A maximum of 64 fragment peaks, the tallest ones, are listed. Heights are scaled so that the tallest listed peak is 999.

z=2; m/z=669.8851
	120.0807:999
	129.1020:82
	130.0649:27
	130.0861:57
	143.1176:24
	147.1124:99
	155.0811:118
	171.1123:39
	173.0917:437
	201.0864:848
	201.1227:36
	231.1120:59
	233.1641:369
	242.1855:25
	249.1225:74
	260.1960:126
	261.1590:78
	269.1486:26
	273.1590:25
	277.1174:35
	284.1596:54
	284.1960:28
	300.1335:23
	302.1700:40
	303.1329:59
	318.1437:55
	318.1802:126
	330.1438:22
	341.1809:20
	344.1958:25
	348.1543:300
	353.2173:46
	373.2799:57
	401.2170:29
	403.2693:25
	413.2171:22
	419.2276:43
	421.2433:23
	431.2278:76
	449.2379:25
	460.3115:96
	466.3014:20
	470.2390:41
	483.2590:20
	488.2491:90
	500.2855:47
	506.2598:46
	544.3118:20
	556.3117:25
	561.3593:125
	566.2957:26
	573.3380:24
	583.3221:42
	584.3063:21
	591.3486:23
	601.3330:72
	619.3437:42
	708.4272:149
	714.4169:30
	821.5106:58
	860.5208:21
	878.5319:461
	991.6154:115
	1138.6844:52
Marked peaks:
- y1 +K, 147.1124
- y2 +L, 260.1960
- y3 +I, 373.2799
- y4 +S, 460.3115
- y5 +T, 561.3593
- y6 +F, 708.4272
- y7 +L, 821.5106
- y8 +G, 878.5319
- y9 +I, 991.6154
- y10 +F, 1138.6844
- b2 +AE, 201.0864
- b3 +F, 348.1543
- y1-18, 129.1020
- y1-17, 130.0861
- y2-18, 242.1855
- y8-18, 860.5208
- b3-18, 330.1438
- a2, 173.0917
- internal IG-28, 143.1176
- internal IG, 171.1123
- internal SI, 201.1227
- internal FT-18, 231.1120
- internal FI-28, 233.1641
- internal FT, 249.1225
- internal FI, 261.1590
- internal EF, 277.1174
- internal TSI-18, 284.1596
- internal IGL, 284.1960
- internal TSI, 302.1700
- internal FIG, 318.1802
- internal GLFT, 419.2276
- internal LFTS, 449.2379
- imm(F), 120.0807
Ranked matches: {"AEFIGLFTSILK": "99%"}
Chemical formula: C65H103N13O17
Precursor mass error: -2.9 ppm
Intensity explained: 81%
Backbone bonds with an ion: 10 of 11
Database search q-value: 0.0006
Precursor neutral mass: 1337.756 Da
Residues the ladder does not order: A1-E2

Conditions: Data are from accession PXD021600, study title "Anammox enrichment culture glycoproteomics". The study's record names Candidatus Kuenenia stuttgartensis and Candidatus Brocadia sapporoensis. Recorded for this sample: material: enrichment culture biomass. Peptides were produced with trypsin as the protease. Tandem mass spectra were obtained on Q Exactive by means of HCD fragmentation.